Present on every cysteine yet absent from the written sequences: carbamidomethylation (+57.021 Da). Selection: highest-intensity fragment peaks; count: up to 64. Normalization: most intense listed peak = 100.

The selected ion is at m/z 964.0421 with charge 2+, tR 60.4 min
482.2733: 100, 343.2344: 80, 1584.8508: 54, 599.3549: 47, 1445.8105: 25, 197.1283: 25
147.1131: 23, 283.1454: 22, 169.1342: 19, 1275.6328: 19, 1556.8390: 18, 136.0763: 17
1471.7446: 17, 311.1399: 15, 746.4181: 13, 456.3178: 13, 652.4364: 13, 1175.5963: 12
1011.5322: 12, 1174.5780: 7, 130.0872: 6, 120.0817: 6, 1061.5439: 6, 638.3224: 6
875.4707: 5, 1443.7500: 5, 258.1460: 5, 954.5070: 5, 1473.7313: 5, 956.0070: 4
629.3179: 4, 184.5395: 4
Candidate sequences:
#1 RIPDPEFVGYTPVLPVK [99%]
Modified residues: none | Molecular formula: C92H143N21O24 | Calculated monoisotopic mass: 1926.0615 Da | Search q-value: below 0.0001 | Source protein: Ribonuclease E (rne, Q57DJ7) | Protein's organism: Brucella abortus | Measured neutral mass: 1926.070 Da
Peak assignments: 147.1131 = y1, 343.2344 = y3, 456.3178 = y4, 652.4364 = y6, 1445.8105 = y13, 482.2733 = b4, 954.5070 = b8, 1011.5322 = b9, 1174.5780 = b10, 1275.6328 = b11, 638.3224 = b11²⁺, 1471.7446 = b13, 1584.8508 = b14, 130.0872 = y1-NH3, 629.3179 = b11-H2O²⁺, 1556.8390 = a14, 169.1342 = int(PV-CO), 197.1283 = int(PV), 120.0817 = imm(F), 136.0763 = imm(Y)

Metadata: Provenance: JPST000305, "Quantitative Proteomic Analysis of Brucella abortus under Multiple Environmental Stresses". Origin (species): Brucella abortus. Conditions of this sample: strain: 104-M; material: cells. Digestion protease: trypsin. Source instrument: Q Exactive.